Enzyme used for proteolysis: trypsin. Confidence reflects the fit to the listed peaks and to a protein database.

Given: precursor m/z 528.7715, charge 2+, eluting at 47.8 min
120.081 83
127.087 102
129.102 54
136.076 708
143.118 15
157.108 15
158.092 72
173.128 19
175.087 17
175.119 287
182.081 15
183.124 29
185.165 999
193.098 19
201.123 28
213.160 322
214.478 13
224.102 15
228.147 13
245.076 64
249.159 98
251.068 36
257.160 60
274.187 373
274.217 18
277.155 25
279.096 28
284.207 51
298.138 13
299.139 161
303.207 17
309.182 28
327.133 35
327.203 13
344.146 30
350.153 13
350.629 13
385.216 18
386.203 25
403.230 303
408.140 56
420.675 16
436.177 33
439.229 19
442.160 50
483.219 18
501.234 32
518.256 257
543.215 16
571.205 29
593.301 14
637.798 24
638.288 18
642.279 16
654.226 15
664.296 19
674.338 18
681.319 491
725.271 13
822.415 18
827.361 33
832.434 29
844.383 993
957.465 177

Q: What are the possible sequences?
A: VLYYDEVR
Match probability: 99%
Other candidates: n/a

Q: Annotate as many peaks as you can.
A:
175.119  y1
274.187  y2
403.230  y3
518.256  y4
681.319  y5
844.383  y6
957.465  y7
213.160  b2
157.108  y1-H2O
158.092  y1-NH3
257.160  y2-NH3
385.216  y3-H2O
386.203  y3-NH3
501.234  y4-NH3
664.296  y5-NH3
827.361  y6-NH3
185.165  a2
245.076  int. DE
249.159  int. LY-CO
277.155  int. LY
279.096  int. YD
299.139  int. YY-CO
327.133  int. YY
344.146  int. DEV
408.140  int. YDE
442.160  int. YYD
571.205  int. YYDE
136.076  immonium Y

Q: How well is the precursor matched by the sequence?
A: The calculated value is m/z 528.7717, and the resulting error is -0.3 ppm.

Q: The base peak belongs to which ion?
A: m/z: 185.165 | Ion: a2 | Description: the first 2 residues (VL), charge 1+, minus CO

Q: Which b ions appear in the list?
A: b2.